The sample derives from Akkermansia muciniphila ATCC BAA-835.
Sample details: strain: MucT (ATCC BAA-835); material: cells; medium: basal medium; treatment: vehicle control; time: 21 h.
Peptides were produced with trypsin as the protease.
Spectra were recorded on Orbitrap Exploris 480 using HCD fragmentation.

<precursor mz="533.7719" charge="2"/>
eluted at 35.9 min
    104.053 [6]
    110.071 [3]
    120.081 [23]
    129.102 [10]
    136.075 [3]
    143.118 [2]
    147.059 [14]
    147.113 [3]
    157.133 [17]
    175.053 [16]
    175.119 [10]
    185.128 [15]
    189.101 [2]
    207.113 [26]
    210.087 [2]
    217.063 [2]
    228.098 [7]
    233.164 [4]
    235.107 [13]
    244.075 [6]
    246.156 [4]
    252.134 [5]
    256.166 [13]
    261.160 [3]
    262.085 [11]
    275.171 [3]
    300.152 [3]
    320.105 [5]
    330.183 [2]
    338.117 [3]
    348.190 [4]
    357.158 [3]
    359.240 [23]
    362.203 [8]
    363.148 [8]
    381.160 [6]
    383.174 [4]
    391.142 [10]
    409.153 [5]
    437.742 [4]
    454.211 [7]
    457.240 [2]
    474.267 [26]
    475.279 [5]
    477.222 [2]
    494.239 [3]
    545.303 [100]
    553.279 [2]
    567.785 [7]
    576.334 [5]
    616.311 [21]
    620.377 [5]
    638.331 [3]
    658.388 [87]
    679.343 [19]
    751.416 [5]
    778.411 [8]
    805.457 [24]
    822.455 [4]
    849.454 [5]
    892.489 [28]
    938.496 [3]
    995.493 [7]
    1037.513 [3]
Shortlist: {"ACSFLADLAR": "secure, 99%"}
Chemical formula: C46H75N13O14S | Monoisotopic mass: 1065.5277 Da | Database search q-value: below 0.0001 | Residues the ladder does not order: none
Peak labels: [(120.081, "imm F"), (147.059, "a2"), (175.053, "b2"), (175.119, "y1"), (207.113, "internal SF-CO"), (233.164, "internal FL-CO"), (235.107, "internal SF"), (244.075, "b3-H2O"), (246.156, "y2"), (261.160, "internal FL"), (262.085, "b3"), (320.105, "internal CSF-H2O"), (330.183, "internal SFL-H2O"), (338.117, "internal CSF"), (348.190, "internal SFL"), (359.240, "y3"), (381.160, "a4"), (391.142, "b4-H2O"), (409.153, "b4"), (437.742, "y8-H2O++"), (457.240, "y4-NH3"), (474.267, "y4"), (545.303, "y5"), (658.388, "y6"), (805.457, "y7"), (892.489, "y8"), (995.493, "y9")]
Likely co-fragmented peptide: ALALPPGMAVCTLSQK, 3+, precursor 533.96. Ions: y1 147.113, b2 185.128, b3 256.166, y2 275.171, y3 362.203, y5 576.334, b7 620.377, y6 679.343, b8 751.416, y7 778.411, b9 822.455, y8 849.454, y10 1037.513